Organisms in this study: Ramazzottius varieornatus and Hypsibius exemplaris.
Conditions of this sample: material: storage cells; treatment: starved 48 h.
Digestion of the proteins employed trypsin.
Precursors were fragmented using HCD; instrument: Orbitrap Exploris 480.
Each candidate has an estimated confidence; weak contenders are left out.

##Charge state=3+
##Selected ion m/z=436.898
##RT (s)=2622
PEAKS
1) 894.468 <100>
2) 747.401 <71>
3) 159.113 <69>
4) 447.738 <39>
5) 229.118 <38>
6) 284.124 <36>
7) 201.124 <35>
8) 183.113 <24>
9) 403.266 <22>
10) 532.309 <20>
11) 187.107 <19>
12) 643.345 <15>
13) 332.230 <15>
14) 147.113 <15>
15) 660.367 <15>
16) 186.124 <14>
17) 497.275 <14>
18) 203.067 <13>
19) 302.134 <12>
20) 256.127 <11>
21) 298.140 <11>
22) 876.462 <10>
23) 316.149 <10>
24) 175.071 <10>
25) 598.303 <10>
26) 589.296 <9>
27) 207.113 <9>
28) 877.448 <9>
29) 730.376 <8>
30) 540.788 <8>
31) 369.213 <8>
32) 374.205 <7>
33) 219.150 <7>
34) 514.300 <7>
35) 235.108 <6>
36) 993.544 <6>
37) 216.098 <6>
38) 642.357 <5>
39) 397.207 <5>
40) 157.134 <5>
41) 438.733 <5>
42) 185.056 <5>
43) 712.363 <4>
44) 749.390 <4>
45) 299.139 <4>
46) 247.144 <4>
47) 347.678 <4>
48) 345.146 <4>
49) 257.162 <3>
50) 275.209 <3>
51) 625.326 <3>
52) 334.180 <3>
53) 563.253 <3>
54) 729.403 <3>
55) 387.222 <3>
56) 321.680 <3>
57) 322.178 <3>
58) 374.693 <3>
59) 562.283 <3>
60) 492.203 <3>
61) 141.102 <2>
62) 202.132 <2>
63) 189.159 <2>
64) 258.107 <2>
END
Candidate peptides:
1. LDSVFSQEAGKK (confidence 99%)
Theoretical neutral mass: 1307.6721 Da | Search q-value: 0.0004 | Protein match: Apolipoprotein B-100 (BV898_00099, A0A1W0XEP6) | Species: Hypsibius exemplaris | Residues whose order the peaks leave open: none
Interpreted peaks: y(8) 894.468; y(7) 747.401; int(SV-CO) 159.113; y(8)++ 447.738; b(2) 229.118; int(DSV-H2O) 284.124; a(2) 201.124; y(4) 403.266; y(5) 532.309; int(SV) 187.107; y(6)-NH3 643.345; y(3) 332.230; y(1) 147.113; y(6) 660.367; int(GK) 186.124; y(9)++ 497.275; int(DS) 203.067; int(DSV) 302.134; b(3)-H2O 298.140; y(8)-H2O 876.462; b(3) 316.149; int(DS-CO) 175.071; y(11)++ 598.303; y(11)-H2O++ 589.296; int(FS-CO) 207.113; y(8)-NH3 877.448; y(7)-NH3 730.376; y(10)++ 540.788; y(7)++ 374.205; int(VF-CO) 219.150; y(5)-H2O 514.300; int(FS) 235.108; y(9) 993.544; int(SQ) 216.098; y(6)-H2O 642.357; b(4)-H2O 397.207; y(8)-H2O++ 438.733; int(DS-H2O) 185.056; int(VF) 247.144; int(AGK) 257.162; y(2) 275.209; y(6)-H2O++ 321.680; y(6)-NH3++ 322.178; b(5) 562.283; int(QE) 258.107